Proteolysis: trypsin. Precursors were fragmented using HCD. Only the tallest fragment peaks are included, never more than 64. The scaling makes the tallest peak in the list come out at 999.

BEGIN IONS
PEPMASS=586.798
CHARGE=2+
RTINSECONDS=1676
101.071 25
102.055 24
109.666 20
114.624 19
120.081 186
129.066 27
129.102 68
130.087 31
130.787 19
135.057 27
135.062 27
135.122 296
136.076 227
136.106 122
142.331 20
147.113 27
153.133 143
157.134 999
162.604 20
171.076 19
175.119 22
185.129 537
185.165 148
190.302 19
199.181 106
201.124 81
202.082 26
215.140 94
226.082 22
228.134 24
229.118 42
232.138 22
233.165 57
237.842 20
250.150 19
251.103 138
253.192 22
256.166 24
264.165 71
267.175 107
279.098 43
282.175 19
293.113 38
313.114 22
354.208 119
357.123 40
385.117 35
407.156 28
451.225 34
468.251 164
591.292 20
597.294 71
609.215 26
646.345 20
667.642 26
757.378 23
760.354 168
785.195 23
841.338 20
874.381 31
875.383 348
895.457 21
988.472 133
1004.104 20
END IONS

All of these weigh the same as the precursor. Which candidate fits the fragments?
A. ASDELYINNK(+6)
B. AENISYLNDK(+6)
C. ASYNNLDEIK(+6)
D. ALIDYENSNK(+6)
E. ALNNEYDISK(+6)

Best fit: D
Ion matches (b and y): 2 for A, 1 for B, 1 for C, 9 for D and 3 for E.

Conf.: almost certain
Identified fragments: y1 153.133, y2 267.175, y3 354.208, y4 468.251, y5 597.294, y6 760.354, y7 875.383, y8 988.472, b2 185.129, y1-18 135.122, y1-17 136.106, y2-17 250.150, y4-17 451.225, a2 157.134, ID-28 internal 201.124, NS internal 202.082, ID internal 229.118, DY-28 internal 251.103, DY internal 279.098, YE internal 293.113, YEN internal 407.156, E immonium 102.055, Y immonium 136.076